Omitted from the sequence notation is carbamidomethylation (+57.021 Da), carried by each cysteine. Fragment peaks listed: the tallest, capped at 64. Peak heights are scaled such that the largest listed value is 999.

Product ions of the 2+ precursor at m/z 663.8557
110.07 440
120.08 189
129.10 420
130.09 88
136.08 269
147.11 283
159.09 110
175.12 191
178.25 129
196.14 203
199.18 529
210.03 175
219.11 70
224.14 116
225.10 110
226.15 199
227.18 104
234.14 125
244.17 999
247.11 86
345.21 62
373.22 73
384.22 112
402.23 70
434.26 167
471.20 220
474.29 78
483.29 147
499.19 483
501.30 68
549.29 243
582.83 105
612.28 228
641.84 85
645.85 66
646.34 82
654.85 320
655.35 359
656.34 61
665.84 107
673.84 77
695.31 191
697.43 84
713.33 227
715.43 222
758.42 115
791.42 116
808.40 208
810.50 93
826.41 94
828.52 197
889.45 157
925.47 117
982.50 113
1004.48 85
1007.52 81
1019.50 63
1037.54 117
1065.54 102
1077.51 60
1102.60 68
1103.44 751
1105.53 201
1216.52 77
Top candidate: [Delta:H(2)C(2)]-YGDHLTIVGTPK
ID confidence: 85%
Close rivals: other - 15%
Precursor mass error: -0.8 ppm
Intensity explained: 57%
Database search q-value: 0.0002
Neutral mass: 1325.697 Da
Residues whose order the peaks leave open: Y1-G2
Peak labels:
110.07 440 imm H
120.08 189 none
129.10 420 y1-H2O
130.09 88 y1-NH3
136.08 269 imm Y
147.11 283 y1
159.09 110 none
175.12 191 none
178.25 129 none
196.14 203 none
199.18 529 none
210.03 175 none
219.11 70 a2
224.14 116 none
225.10 110 none
226.15 199 y2-H2O
227.18 104 none
234.14 125 none
244.17 999 y2
247.11 86 b2
345.21 62 y3
373.22 73 none
384.22 112 y4-H2O
402.23 70 y4
434.26 167 none
471.20 220 a4
474.29 78 y9-H2O²⁺
483.29 147 y9²⁺
499.19 483 b4
501.30 68 y5
549.29 243 none
582.83 105 none
612.28 228 b5
641.84 85 none
645.85 66 none
646.34 82 none
654.85 320 parent-H2O²⁺
655.35 359 parent-H2O²⁺ iso1
656.34 61 none
665.84 107 none
673.84 77 none
695.31 191 b6-H2O
697.43 84 y7-H2O
713.33 227 b6
715.43 222 y7
758.42 115 none
791.42 116 none
808.40 208 b7-H2O
810.50 93 y8-H2O
826.41 94 b7
828.52 197 y8
889.45 157 none
925.47 117 b8
982.50 113 b9
1004.48 85 none
1007.52 81 none
1019.50 63 none
1037.54 117 none
1065.54 102 b10-H2O
1077.51 60 none
1102.60 68 none
1103.44 751 none
1105.53 201 none
1216.52 77 none

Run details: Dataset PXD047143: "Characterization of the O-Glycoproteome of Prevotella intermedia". The sample analysed here came from Prevotella intermedia ATCC 25611 = DSM 20706. Experimental condition: strain: ATCC 25611. Proteins were digested with trypsin. Acquisition instrument: Orbitrap Fusion Lumos.